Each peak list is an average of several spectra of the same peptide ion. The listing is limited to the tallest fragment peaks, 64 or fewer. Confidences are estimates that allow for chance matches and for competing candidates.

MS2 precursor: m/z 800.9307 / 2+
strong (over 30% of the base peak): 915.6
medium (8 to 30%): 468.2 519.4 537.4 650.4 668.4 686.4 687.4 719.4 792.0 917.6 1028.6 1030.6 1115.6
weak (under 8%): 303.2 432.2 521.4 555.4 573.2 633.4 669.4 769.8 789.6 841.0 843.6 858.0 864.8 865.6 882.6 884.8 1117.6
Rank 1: DLGSISLPVSLSEQR (0.99)
Modifications: none
Formula: C68H117N19O25
Monoisotopic mass: 1599.8468 Da
Explained intensity: 65%
Bond coverage: 7 of 14
Matched peaks:
| m/z | ion |
|---|---|
| 303.2 | y2 |
| 432.2 | y3 |
| 468.2 | b5-H2O |
| 519.4 | y4 |
| 555.4 | b6-H2O |
| 573.2 | b6 |
| 668.4 | b7-H2O |
| 686.4 | b7 |
| 687.4 | b7 isotope |
| 719.4 | y6 |
| 792.0 | precursor-H2O(2+) |
| 882.6 | b9 |
| 915.6 | y8 |
| 1028.6 | y9 |
| 1115.6 | y10 |

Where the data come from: In terms of species, the sample is from Danio rerio. The fragmentation method was CID. MS2 resolution: low (0.5 m/z tolerance).